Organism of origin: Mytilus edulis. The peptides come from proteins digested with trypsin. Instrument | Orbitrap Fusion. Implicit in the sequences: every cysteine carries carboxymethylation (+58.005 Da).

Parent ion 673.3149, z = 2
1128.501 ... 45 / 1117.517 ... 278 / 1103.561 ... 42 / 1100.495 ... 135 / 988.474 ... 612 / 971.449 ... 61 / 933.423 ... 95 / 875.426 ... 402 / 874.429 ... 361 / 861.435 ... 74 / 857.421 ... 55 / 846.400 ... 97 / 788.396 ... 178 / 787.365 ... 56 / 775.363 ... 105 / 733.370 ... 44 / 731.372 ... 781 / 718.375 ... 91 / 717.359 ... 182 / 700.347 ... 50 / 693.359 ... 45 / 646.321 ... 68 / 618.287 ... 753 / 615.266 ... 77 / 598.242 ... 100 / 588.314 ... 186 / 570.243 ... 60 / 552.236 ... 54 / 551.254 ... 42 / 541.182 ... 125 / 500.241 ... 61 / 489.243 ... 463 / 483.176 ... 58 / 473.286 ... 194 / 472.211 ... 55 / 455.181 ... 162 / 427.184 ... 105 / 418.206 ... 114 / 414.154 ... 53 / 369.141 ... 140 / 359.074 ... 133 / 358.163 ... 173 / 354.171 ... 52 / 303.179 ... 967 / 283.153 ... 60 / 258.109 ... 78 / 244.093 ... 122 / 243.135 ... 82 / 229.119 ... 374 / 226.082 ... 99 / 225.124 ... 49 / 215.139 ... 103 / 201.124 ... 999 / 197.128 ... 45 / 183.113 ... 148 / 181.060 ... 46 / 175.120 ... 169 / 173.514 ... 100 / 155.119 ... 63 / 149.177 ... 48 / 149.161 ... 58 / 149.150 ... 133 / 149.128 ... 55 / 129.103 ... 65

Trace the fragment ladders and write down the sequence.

The precursor at m/z 673.3149, charge 2+, has a neutral mass of 1344.615 Da.

Starting from water plus a proton (19.018), the y series reads from the C-terminus:
y1 175.120: +156.102 = R
y2 303.179: +128.059 = Q
y3 418.206: +115.027 = D
y4 489.243: +71.037 = A
y5 618.287: +129.044 = E
y6 731.372: +113.085 = L/I
y7 874.429: +143.057 = E(+14.02)
y8 988.474: +114.045 = N
y9 1117.517: +129.043 = E
MH+ exceeds the last y ion by 228.11, corresponding to a mass that would fit D + L/I, or E + V, or M + P, or N + N

Beginning at a proton (1.007), read the b ions from the N-terminus:
b2 229.119: +228.112 = a mass that would fit D + L/I, or E + V, or M + P
b3 358.163: +129.044 = E
b5 615.266: +257.103 = a mass that would fit A + W, or E + Q

Sequence with mass gaps: <228.112>ENE[Methyl]LEADQR. L is written for L/I.

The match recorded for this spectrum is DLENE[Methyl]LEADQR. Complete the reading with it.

Gap 228.112 -> DL (228.111)
Total: 1344.616 Da calculated, 1344.615 Da from the precursor.

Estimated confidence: probable
Fragment annotation: 175.120 (y1) | 303.179 (y2) | 418.206 (y3) | 489.243 (y4) | 618.287 (y5) | 731.372 (y6) | 874.429 (y7) | 988.474 (y8) | 1117.517 (y9) | 229.119 (b2) | 358.163 (b3) | 615.266 (b5) | 971.449 (y8-NH3) | 1100.495 (y9-NH3) | 455.181 (b4-NH3) | 598.242 (b5-NH3) | 201.124 (a2) | 215.139 (internal LE-CO) | 225.124 (internal LE-H2O) | 226.082 (internal EN-H2O) | 243.135 (internal LE) | 244.093 (internal EN) | 258.109 (internal NE[Methyl]) | 500.241 (internal LENE[Methyl]) | 875.426 (y7 M+1)